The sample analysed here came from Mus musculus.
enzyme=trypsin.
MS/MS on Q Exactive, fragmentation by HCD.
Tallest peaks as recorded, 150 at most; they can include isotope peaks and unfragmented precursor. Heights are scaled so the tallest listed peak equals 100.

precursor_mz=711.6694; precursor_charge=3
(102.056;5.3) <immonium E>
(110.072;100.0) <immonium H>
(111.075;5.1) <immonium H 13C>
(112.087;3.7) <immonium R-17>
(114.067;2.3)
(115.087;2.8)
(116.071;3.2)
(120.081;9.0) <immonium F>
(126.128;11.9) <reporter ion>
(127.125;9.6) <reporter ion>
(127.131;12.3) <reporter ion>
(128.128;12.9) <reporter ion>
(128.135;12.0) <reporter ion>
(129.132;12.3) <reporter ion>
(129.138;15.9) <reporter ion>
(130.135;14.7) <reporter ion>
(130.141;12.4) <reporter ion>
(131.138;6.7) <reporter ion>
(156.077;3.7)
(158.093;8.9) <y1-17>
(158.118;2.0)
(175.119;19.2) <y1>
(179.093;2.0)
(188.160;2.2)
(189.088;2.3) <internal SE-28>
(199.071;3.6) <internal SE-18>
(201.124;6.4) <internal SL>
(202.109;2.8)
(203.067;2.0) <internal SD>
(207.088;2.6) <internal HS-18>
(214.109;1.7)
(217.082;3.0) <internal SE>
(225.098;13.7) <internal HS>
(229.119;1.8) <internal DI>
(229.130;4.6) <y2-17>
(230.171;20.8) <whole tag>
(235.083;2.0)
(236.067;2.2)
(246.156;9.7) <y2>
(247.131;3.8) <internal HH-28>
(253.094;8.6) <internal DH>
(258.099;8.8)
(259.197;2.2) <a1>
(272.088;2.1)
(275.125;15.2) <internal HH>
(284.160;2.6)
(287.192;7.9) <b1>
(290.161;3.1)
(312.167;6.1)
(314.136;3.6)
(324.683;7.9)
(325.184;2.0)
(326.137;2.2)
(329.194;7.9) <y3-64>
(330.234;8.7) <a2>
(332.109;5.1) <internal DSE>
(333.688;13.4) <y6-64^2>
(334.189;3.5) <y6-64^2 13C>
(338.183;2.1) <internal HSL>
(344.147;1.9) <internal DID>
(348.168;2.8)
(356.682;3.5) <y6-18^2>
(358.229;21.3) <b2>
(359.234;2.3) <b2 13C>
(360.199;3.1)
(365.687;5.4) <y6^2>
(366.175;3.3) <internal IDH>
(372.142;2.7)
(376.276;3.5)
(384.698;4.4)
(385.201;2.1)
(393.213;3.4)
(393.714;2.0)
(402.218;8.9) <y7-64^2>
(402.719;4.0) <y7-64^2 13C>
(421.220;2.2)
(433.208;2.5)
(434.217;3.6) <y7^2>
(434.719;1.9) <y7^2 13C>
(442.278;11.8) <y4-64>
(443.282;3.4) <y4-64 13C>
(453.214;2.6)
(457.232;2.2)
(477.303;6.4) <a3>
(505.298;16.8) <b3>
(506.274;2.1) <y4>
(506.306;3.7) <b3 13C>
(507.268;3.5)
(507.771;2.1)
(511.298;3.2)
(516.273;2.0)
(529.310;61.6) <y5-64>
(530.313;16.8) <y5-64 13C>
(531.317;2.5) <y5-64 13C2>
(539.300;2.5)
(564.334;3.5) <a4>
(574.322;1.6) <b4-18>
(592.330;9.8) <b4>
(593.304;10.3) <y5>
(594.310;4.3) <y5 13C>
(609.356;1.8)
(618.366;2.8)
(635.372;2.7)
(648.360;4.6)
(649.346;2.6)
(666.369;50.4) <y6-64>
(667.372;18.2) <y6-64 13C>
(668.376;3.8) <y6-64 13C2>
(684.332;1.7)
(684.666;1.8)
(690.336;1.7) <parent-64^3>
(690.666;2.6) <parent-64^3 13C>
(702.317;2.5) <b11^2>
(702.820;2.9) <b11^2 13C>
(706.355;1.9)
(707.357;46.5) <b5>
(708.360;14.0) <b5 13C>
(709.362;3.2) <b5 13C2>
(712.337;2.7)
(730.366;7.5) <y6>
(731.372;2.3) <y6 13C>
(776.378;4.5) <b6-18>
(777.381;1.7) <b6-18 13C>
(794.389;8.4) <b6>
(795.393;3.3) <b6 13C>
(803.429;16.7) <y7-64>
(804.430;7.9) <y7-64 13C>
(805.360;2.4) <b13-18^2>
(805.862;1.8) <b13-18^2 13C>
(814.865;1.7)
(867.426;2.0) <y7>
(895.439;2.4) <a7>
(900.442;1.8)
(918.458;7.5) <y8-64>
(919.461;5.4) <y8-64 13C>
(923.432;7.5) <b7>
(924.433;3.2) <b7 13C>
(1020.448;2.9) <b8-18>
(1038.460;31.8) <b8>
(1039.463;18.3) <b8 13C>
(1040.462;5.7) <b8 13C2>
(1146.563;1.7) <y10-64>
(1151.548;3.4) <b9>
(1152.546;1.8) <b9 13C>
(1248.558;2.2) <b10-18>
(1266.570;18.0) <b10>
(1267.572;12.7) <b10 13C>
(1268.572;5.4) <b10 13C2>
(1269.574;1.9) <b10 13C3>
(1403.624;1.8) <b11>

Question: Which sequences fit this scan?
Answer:
1) (+229.16)-GAFSDSEDIDHHSLM(+15.99)AR (99%)